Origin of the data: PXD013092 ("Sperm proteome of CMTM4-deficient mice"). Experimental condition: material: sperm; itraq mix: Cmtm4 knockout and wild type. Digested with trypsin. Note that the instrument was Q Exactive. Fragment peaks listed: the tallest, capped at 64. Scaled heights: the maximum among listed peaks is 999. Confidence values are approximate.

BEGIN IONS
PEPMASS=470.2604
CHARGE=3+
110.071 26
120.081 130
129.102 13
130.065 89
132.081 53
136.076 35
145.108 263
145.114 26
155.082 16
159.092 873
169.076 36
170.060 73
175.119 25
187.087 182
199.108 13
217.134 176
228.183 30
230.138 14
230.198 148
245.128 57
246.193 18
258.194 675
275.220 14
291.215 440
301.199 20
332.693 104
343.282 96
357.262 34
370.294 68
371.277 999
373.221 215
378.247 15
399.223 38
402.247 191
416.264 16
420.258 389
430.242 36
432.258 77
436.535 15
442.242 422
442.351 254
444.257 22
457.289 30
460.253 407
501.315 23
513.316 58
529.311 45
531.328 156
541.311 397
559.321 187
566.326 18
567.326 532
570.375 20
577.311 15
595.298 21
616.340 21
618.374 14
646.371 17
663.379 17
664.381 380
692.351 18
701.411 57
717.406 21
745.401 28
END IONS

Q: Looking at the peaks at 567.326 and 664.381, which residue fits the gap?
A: For a gap of 97.055, the match is proline (P), with residue mass 97.053.

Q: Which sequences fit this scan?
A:
1. [+144.1021]-IDSVWPFEK[+144.1021] | 99%

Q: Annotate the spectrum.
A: {"immonium F": 120.081, "cleaved tag": 145.108, "immonium W": 159.092, "internal PF-CO": 217.134, "a1": 230.198, "internal PF": 245.128, "b1": 258.194, "y1": 291.215, "y4++": 332.693, "b2": 373.221, "y2-H2O": 402.247, "y2": 420.258, "a3": 432.258, "b3-H2O": 442.242, "b3": 460.253, "a4": 531.328, "b4-H2O": 541.311, "b4": 559.321, "y3": 567.326, "y4-H2O": 646.371, "y4": 664.381, "a5": 717.406, "b5": 745.401}

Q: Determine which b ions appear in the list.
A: b1, b2, b3, b4 and b5.

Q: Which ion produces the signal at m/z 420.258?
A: You are looking at y2 at m/z 420.258, which corresponds to the last 2 residues (EK), charge 1+.

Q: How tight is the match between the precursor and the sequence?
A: Calculation gives m/z 470.2620, hence an error of -3.4 ppm.

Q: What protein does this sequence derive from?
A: Synaptic vesicle membrane protein VAT-1 homolog (Vat1, Q62465), residues 371 to 379.